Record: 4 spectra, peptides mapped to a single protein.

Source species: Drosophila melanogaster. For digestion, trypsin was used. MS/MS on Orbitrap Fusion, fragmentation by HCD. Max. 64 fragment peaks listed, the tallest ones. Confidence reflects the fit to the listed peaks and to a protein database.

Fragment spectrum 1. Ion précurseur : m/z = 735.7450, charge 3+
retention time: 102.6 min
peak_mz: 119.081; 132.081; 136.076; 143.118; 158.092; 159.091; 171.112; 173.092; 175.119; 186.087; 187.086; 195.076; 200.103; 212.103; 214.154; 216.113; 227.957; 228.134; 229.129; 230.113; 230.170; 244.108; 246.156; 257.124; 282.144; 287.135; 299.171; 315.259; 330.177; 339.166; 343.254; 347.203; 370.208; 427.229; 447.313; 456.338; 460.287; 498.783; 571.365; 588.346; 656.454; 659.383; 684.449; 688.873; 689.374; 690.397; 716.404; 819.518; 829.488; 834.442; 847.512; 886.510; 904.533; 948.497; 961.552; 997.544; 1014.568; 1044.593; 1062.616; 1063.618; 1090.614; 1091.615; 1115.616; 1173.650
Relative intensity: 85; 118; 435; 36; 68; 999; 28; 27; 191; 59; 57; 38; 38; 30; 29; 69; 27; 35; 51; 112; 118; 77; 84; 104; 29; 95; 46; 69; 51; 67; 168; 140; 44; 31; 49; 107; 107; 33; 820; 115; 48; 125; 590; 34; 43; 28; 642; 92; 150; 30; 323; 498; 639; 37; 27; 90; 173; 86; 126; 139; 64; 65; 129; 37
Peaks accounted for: 136.076 Imm-Y, 143.118 internal GL-CO, 158.092 y1-NH3, 159.091 Imm-W, 171.112 internal GL, 173.092 internal TA, 175.119 y1, 186.087 internal QG, 200.103 internal AQ, 212.103 internal TQ-H2O, 216.113 internal GW-CO, 228.134 internal GLG, 229.129 y2-NH3, 230.113 internal TQ, 230.170 cleaved tag, 244.108 internal GW, 246.156 y2, 257.124 internal GAQ, 287.135 internal TQG, 299.171 internal QGL, 315.259 a1, 330.177 y3-NH3, 343.254 b1, 347.203 y3, 370.208 internal LGAQ, 456.338 b2, 460.287 y4, 498.783 y10-H2O++, 571.365 b3, 588.346 y5, 656.454 a4, 659.383 y6, 684.449 b4, 716.404 y7, 819.518 a5, 829.488 y8, 847.512 b5, 886.510 y9, 904.533 b6, 997.544 y10-NH3, 1014.568 y10, 1062.616 a7, 1063.618 a7 isotope, 1090.614 b7, 1091.615 b7 isotope, 1115.616 y11, 1173.650 b8-H2O
Proposed peptides:
  (tmt)-LLDLYGWTQGLGAQITAR: secure

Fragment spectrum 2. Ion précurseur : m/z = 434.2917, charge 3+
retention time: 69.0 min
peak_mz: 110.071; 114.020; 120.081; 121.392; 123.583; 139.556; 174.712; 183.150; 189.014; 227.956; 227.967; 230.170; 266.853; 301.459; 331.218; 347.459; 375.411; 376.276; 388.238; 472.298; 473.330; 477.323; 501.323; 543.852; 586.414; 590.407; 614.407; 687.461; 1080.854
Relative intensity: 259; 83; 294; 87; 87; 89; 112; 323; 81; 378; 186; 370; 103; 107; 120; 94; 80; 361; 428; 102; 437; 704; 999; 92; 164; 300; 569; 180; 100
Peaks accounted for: 230.170 cleaved tag, 331.218 b1, 376.276 y1, 388.238 b2, 473.330 a3, 477.323 y2, 501.323 b3, 586.414 a4, 590.407 y3, 614.407 b4, 687.461 y4
Proposed peptides:
  (tmt)-TGLLPLTK(tmt): secure

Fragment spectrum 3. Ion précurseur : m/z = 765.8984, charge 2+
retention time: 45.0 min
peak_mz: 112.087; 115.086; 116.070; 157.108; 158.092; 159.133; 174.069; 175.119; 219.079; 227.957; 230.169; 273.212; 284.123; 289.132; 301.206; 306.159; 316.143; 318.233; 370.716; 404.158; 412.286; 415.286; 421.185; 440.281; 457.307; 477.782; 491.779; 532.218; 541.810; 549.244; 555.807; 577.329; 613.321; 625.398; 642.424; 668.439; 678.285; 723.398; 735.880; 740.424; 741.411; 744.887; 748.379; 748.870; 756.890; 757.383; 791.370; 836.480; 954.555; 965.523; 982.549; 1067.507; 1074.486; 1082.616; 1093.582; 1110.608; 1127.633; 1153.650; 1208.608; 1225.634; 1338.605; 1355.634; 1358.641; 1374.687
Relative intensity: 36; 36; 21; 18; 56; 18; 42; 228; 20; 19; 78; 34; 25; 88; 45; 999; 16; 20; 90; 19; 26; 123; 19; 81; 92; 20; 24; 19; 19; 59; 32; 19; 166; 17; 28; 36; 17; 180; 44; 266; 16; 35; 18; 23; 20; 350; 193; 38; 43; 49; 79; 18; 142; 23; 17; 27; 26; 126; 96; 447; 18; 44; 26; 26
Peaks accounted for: 112.087 Imm-R-NH3, 157.108 y1-H2O, 158.092 y1-NH3, 175.119 y1, 230.169 cleaved tag, 273.212 a1, 284.123 internal PAD, 289.132 y2-NH3, 301.206 b1, 306.159 y2, 370.716 b5++, 404.158 y3-NH3, 421.185 y3, 440.281 b2-NH3, 457.307 b2, 491.779 b7++, 532.218 y4-NH3, 549.244 y4, 555.807 b8++, 613.321 b9++, 625.398 b4, 678.285 y5, 723.398 b5-NH3, 740.424 b5, 756.890 precursor-H2O++, 757.383 precursor-NH3++, 791.370 y6, 836.480 b6-NH3, 954.555 a7, 965.523 b7-NH3, 982.549 b7, 1074.486 y9, 1082.616 a8, 1093.582 b8-NH3, 1110.608 b8, 1208.608 b9-NH3, 1225.634 b9
Proposed peptides:
  (tmt)-ARPADIEQDMR: secure

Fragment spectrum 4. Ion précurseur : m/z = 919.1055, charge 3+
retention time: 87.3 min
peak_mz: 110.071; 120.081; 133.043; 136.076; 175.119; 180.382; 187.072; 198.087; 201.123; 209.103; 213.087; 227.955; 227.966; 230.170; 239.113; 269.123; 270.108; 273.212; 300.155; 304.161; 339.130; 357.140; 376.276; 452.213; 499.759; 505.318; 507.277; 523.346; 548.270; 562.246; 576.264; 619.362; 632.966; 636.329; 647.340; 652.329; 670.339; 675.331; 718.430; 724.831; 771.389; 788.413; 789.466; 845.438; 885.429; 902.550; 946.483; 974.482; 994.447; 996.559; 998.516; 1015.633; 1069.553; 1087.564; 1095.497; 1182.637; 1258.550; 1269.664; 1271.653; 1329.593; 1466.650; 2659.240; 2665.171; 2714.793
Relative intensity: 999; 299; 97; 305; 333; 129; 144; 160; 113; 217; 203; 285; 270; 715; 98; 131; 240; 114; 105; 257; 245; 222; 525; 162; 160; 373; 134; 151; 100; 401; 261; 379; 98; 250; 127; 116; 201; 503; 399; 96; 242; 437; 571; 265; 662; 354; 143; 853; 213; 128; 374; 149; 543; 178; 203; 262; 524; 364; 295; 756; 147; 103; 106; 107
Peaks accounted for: 110.071 Imm-H, 120.081 Imm-F, 133.043 Imm-C(cam), 136.076 Imm-Y, 175.119 y1, 187.072 internal GE, 209.103 internal HA, 230.170 cleaved tag, 239.113 internal TH, 300.155 internal LGE, 304.161 y2, 548.270 a3, 562.246 y4, 576.264 b3, 647.340 a4, 675.331 b4, 724.831 y12-H2O++, 788.413 b5, 845.438 b6, 946.483 a7, 974.482 b7, 994.447 y8, 1069.553 b8-H2O, 1087.564 b8, 1095.497 y9, 1258.550 y10, 1271.653 b10-H2O, 1329.593 y11, 1466.650 y12
Proposed peptides:
  (tmt)-DAC(cam)VLGEITTHAYTGLFDEEER: secure

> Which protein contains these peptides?
Protein hu-li tai shao (hts, Q02645).

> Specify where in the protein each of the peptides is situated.
ARPADIEQDMR (25-35), LLDLYGWTQGLGAQITAR (129-146), TGLLPLTK (227-234), DACVLGEITTHAYTGLFDEEER (235-256).

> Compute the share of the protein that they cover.
In residues: 59 of 1156, or 5%.